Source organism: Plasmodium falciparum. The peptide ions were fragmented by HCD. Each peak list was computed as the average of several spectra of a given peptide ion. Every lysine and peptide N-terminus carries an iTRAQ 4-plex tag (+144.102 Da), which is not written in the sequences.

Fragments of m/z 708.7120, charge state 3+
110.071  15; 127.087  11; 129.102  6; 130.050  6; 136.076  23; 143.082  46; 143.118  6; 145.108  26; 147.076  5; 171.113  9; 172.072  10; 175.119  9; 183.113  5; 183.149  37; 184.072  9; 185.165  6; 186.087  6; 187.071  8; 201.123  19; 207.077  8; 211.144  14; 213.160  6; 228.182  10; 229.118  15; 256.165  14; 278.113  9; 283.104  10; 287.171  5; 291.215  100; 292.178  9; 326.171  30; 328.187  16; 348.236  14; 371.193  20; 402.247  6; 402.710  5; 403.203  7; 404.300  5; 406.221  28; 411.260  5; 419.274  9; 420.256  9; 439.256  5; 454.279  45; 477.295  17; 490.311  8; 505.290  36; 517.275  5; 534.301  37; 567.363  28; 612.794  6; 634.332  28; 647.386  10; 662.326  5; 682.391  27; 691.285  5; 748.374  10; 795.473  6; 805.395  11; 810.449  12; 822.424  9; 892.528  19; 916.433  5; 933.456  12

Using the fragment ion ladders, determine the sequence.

Neutral mass 2123.114 Da (precursor m/z 708.7120, 3+).

y ladder as read from the C-terminus, with water plus a proton (19.018) as the base:
y1 291.215: +272.197 = K(+144.10)
y2 454.279: +163.064 = Y
y3 567.363: +113.084 = L/I
y4 682.391: +115.028 = D
y5 795.473: +113.082 = L/I
y6 892.528: +97.055 = P
Last y ion to MH+: 1231.59 = a stretch that the mass alone does not identify

b ions in order from the N-terminus, measured from a proton (1.007):
b1 292.178: +291.171 = F with the terminal +144.10
b2 406.221: +114.043 = N
b3 505.290: +99.069 = V
b4 634.332: +129.042 = E
b5 748.374: +114.042 = N
b6 805.395: +57.021 = G
b7 933.456: +128.061 = Q

b 933.456 plus y 892.528 differs from the neutral mass plus two protons by 299.14 = a gap (could be L/I + W, in either order)

Reading, N- to C-terminus: FNVENGQ(299.14 Da)PLDLYK (unresolved stretches are given as masses). Read L as L or I.

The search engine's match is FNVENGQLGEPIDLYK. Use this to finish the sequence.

299.14 = LGE (calculated 299.148)
Its calculated mass is 2123.114 Da, and the precursor gives 2123.114.

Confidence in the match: 99%
Ion assignments: [(136.076, "Imm-Y"), (143.118, "internal-LG-CO"), (145.108, "intact tag"), (171.113, "internal-LG"), (172.072, "internal-NG"), (183.149, "internal-PI-CO"), (186.087, "internal-GQ"), (187.071, "internal-GE"), (201.123, "internal-VE-CO"), (211.144, "internal-PI"), (229.118, "internal-VE"), (291.215, "y1"), (292.178, "b1"), (326.171, "internal-PID"), (406.221, "b2"), (439.256, "internal-PIDL"), (454.279, "y2"), (477.295, "a3"), (505.290, "b3"), (567.363, "y3"), (634.332, "b4"), (682.391, "y4"), (748.374, "b5"), (795.473, "y5"), (805.395, "b6"), (892.528, "y6"), (916.433, "b7-NH3"), (933.456, "b7")]